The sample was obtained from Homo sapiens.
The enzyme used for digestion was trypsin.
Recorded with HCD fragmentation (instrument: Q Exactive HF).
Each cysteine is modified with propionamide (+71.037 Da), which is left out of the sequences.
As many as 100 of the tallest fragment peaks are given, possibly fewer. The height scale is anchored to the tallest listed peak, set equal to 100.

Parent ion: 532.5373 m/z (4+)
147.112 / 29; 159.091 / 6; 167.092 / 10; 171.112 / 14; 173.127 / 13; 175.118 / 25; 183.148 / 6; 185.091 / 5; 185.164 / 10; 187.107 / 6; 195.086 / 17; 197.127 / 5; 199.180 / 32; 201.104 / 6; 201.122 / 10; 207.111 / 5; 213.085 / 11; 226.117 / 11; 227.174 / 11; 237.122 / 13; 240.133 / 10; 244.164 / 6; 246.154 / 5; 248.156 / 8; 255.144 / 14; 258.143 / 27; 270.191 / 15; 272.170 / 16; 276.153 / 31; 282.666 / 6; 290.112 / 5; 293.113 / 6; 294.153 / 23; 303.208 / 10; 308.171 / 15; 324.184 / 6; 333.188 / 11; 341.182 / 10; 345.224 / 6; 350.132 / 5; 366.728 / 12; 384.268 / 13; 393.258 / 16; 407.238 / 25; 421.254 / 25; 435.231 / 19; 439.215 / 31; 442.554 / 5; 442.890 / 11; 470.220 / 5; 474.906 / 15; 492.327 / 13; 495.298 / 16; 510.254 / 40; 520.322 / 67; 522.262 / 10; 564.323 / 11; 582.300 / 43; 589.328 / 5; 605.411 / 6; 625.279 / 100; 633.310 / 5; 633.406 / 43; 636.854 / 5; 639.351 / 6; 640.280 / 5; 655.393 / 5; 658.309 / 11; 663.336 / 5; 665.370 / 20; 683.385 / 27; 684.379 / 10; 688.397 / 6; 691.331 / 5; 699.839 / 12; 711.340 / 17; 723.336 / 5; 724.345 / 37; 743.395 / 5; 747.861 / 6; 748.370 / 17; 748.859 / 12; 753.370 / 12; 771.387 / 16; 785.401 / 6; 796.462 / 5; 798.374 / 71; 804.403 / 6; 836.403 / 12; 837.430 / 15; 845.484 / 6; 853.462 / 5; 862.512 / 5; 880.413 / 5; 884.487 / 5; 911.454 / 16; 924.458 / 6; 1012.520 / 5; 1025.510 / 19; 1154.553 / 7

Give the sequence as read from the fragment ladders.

In neutral form, the 4+ precursor at m/z 532.5373 has a mass of 2126.120 Da.

y series (read from the C-terminus; start 19.018, water plus a proton):
y1 147.112: +128.094 = K
y2 276.153: +129.041 = E
y3 439.215: +163.062 = Y
y4 510.254: +71.039 = A
y5 625.279: +115.025 = D
y6 724.345: +99.066 = V
y7 837.430: +113.085 = L/I
y8 924.458: +87.028 = S
y9 1025.510: +101.052 = T
y10 1154.553: +129.043 = E
End of the y ladder to MH+: 972.57 = an unresolved gap

With a proton (1.007) as the starting point, the b ladder from the N-terminus reads:
b2 227.174: +226.167 = a gap consistent with L/I + L/I
b4 421.254: +194.080 = tentatively G + H, order unknown
b5 520.322: +99.068 = V
b6 633.406: +113.084 = L/I
b8 845.484: +212.078 = tentatively D + P, order unknown

Between the cleavages of b 845.484 and y 1154.553, by the precursor mass: 128.10 = K

Partial sequence: (226.167 Da)(194.080 Da)VL(212.078 Da)KETSLVDAYEK. Any L could be I.

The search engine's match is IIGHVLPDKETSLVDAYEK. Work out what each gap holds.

II accounts for the 226.167 gap (calc. 226.168).
GH accounts for the 194.080 gap (calc. 194.080).
PD accounts for the 212.078 gap (calc. 212.080).
Peptide mass: 2126.126 Da (calculated).

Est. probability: 99%
Fragment assignments:
| m/z | ion |
|---|---|
| 147.112 | y1 |
| 199.180 | a2 |
| 227.174 | b2 |
| 258.143 | y2-H2O |
| 276.153 | y2 |
| 294.153 | internal GHV |
| 308.171 | internal IGH |
| 341.182 | internal PDK |
| 350.132 | internal DAY |
| 393.258 | a4 |
| 407.238 | internal IGHV |
| 421.254 | b4 |
| 439.215 | y3 |
| 470.220 | internal PDKE |
| 492.327 | a5 |
| 510.254 | y4 |
| 520.322 | b5 |
| 605.411 | a6 |
| 625.279 | y5 |
| 633.310 | y11-NH3 2+ |
| 633.406 | b6 |
| 636.854 | b12-H2O 2+ |
| 724.345 | y6 |
| 747.861 | y13 2+ |
| 804.403 | y14 2+ |
| 837.430 | y7 |
| 845.484 | b8 |
| 924.458 | y8 |
| 1025.510 | y9 |
| 1154.553 | y10 |